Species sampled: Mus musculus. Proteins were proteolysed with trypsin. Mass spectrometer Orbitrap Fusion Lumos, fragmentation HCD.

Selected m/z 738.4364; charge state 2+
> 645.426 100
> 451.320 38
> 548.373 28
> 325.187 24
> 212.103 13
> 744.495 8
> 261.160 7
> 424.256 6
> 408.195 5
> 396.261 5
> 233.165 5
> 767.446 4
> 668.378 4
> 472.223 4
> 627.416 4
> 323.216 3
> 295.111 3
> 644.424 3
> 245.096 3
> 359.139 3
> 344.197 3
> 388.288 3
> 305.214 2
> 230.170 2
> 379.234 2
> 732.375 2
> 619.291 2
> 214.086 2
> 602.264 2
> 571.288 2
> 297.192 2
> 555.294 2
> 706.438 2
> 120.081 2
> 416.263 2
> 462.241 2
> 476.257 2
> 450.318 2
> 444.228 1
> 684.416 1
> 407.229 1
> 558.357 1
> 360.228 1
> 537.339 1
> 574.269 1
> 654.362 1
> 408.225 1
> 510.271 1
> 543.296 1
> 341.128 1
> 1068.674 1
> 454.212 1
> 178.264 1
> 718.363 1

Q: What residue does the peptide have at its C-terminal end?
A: The residue is lysine (K).

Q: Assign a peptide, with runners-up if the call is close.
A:
1. LFM[Oxidation]PNLVPPK[TMTpro], very high, 99%

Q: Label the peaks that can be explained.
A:
- 451.320: y1+ +K[TMTpro]
- 548.373: y2+ +P
- 645.426: y3+ +P
- 744.495: y4+ +V
- 1068.674: y7+ +PNL
- 261.160: b2+ +LF
- 408.195: b3+ +M[Oxidation]
- 619.291: b5+ +PN
- 732.375: b6+ +L
- 627.416: y3-H2O+
- 344.197: b3-CH4SO+
- 555.294: b5-CH4SO+
- 602.264: b5-NH3+
- 668.378: b6-CH4SO+
- 767.446: b7-CH4SO+
- 233.165: a2+
- 706.438: precursor-CH4SO++
- 212.103: internal PN
- 245.096: internal M[Oxidation]P
- 295.111: internal FM[Oxidation]
- 325.187: internal PNL
- 359.139: internal M[Oxidation]PN
- 424.256: internal PNLV
- 472.223: internal M[Oxidation]PNL
- 120.081: F immonium
- 305.214: cleaved tag

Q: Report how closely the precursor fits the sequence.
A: Calculated m/z 738.4344 implies an error of +2.7 ppm.

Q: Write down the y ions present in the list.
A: y1, y2, y3, y4 and y7.